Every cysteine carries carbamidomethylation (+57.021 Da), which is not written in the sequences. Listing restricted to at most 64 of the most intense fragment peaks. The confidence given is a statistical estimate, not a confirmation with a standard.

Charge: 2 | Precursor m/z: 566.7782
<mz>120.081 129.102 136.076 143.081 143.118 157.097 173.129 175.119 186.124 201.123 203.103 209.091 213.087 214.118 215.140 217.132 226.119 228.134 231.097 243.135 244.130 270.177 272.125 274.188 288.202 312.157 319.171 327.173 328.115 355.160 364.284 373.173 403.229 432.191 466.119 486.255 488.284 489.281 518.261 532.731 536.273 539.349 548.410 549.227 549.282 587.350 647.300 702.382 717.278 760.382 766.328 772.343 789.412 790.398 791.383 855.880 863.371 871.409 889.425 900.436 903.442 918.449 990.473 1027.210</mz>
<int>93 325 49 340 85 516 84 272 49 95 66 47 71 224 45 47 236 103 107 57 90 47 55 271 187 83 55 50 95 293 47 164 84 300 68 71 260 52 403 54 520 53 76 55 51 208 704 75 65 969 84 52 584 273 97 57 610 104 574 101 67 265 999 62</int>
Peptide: [Carbamyl]-VTELEDEVR
Confidence in the match: very high, 99%
Elemental formula: C46H77N13O20
Monoisotopic mass: 1131.5408 Da
Error: +0.9 ppm
Matched intensity: 48%
From protein: WD repeat-containing protein 18 (WDR18, Q9BV38)
Neutral mass: 1131.542 Da
Peak annotations:
b1	143.08
y1	175.12
int. TE-CO	203.10
int. TE-H2O	213.09
int. EL-CO	215.14
b2-H2O	226.12
int. TE	231.10
int. EL	243.14
b2	244.13
y2	274.19
b3-H2O	355.16
b3	373.17
y3	403.23
b4	486.26
y4	518.26
y5	647.30
y6	760.38
y7-H2O	871.41
y7	889.43
y8	990.47

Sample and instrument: Source species: Homo sapiens. Conditions of this sample: run type: fraction series; strain: HEK293; material: cells; fraction: 02. Protein digestion was performed with trypsin. The experiment used HCD for fragmentation.